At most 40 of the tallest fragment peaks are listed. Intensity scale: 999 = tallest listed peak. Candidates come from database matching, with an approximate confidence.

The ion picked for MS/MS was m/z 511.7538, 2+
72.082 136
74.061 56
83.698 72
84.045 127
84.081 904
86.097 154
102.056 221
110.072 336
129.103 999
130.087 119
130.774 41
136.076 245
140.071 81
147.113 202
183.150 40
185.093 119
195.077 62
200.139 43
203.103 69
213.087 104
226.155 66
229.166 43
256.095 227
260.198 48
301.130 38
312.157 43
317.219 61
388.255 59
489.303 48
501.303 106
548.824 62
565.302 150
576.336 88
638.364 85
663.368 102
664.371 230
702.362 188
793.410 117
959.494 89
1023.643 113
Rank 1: ETESSTAGLK
Posterior probability: 0.99
Intensity explained: 55% | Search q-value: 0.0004 | Source protein: Integrator complex subunit 8 (INTS8, Q75QN2) | Position in protein: 233-242 | Protein's organism: Homo sapiens | Order not fixed by the main ion series: E1-E3
Labelled peaks:
72.082 136 unknown
74.061 56 immonium T
83.698 72 unknown
84.045 127 immonium E-H2O
84.081 904 immonium K-NH3
86.097 154 immonium L/I
102.056 221 a1
110.072 336 unknown
129.103 999 y1-H2O
130.087 119 y1-NH3
130.774 41 unknown
136.076 245 unknown
140.071 81 unknown
147.113 202 y1
183.150 40 unknown
185.093 119 unknown
195.077 62 unknown
200.139 43 unknown
203.103 69 a2
213.087 104 b2-H2O
226.155 66 unknown
229.166 43 unknown
256.095 227 unknown
260.198 48 y2
301.130 38 unknown
312.157 43 unknown
317.219 61 y3
388.255 59 y4
489.303 48 y5
501.303 106 unknown
548.824 62 unknown
565.302 150 unknown
576.336 88 y6
638.364 85 unknown
663.368 102 y7
664.371 230 unknown
702.362 188 unknown
793.410 117 unknown
959.494 89 unknown
1023.643 113 unknown

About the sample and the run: organism=Homo sapiens. Recorded for this sample: material: leukemic blasts; clinical group: acute myeloid leukemia; extract: MHC class I peptides. These are peptides measured without any protease digest. The mass spectrometer used for acquisition was Q Exactive HF.